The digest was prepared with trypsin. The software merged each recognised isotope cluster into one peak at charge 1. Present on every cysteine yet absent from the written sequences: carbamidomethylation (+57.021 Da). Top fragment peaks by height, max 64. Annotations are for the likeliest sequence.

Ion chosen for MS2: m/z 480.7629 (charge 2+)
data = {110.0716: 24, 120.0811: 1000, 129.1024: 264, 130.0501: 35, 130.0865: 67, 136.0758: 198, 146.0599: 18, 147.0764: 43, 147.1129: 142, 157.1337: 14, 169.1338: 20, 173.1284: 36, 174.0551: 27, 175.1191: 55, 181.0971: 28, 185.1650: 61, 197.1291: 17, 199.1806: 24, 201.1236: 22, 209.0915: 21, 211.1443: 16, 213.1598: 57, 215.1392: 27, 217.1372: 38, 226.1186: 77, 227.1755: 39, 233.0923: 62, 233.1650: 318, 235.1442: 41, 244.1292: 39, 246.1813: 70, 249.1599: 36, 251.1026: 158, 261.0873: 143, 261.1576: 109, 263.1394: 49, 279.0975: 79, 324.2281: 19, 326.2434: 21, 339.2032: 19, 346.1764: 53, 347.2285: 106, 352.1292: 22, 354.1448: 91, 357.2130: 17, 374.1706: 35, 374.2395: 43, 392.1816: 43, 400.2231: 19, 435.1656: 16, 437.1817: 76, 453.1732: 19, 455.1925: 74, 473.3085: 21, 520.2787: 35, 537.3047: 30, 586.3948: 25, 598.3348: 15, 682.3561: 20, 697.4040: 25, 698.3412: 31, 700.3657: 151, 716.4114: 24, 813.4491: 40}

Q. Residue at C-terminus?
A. K = lysine.

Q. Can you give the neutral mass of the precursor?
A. Computed: 959.511 Da. Method: (m/z − 1.00728) × 2.

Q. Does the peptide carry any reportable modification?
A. None.

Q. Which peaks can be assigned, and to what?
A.
m/z 147.1129: y1 +K
m/z 374.2395: y3 +LN
m/z 537.3047: y4 +Y
m/z 813.4491: y6 +IY
m/z 261.1576: b2 +FI
m/z 700.3657: b5 +YYL
m/z 129.1024: y1-H2O
m/z 130.0865: y1-NH3
m/z 244.1292: y2-NH3
m/z 357.2130: y3-NH3
m/z 520.2787: y4-NH3
m/z 682.3561: b5-H2O
m/z 233.1650: a2
m/z 120.0811: imm(F)
m/z 136.0758: imm(Y)

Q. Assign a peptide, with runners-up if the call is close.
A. FIYYLNK
Assignment confidence: 99%